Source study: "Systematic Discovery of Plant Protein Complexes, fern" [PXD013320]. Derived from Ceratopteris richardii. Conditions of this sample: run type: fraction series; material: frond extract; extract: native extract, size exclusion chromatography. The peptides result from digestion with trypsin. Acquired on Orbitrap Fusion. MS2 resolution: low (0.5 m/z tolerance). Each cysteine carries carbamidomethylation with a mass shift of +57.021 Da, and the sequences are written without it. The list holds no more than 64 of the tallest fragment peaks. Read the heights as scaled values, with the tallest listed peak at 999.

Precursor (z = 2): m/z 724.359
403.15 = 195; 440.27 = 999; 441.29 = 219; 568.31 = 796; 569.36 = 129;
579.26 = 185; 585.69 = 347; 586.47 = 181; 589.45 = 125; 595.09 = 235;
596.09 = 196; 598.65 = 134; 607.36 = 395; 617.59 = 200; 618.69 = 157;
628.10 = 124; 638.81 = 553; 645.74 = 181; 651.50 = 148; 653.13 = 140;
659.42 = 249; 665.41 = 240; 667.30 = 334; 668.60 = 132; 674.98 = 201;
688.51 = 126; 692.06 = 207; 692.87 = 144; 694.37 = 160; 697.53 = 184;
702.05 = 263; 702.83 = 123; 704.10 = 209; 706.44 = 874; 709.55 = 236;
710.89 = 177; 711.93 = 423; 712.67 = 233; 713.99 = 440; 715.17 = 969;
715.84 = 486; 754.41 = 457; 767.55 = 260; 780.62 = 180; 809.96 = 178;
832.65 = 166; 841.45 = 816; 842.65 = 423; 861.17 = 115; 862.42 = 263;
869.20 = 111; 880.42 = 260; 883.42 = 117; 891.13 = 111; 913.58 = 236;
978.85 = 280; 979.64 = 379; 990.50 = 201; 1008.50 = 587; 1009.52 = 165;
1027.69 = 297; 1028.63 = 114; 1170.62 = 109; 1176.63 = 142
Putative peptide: FSWWSSVQPAPR
Match confidence: 99%
Competing matches: nothing close
PTMs: none | Formula: C69H94N18O17 | Monoisotopic mass: 1446.7044 Da | Matched intensity: 42% | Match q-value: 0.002 | Measured neutral mass: 1446.703 Da | Termini: one end was not made by the enzyme | Order taken from the database: F1-W4, P9-A10, P11-R12
Peak annotations:
440.27,y(4)
715.17,p-H2O²⁺
841.45,y(8)
568.31,y(5)
1008.50,b(8)
754.41,y(7)
842.65,y(8) isotope
607.36,b(4) or y(10)²⁺
667.30,y(6)
862.42,b(7)-H2O
880.42,b(7)
441.29,y(4) isotope
990.50,b(8)-H2O
403.15,b(3)-H2O
579.26,a(4)
694.37,b(5)
1176.63,b(10)
569.36,y(5) isotope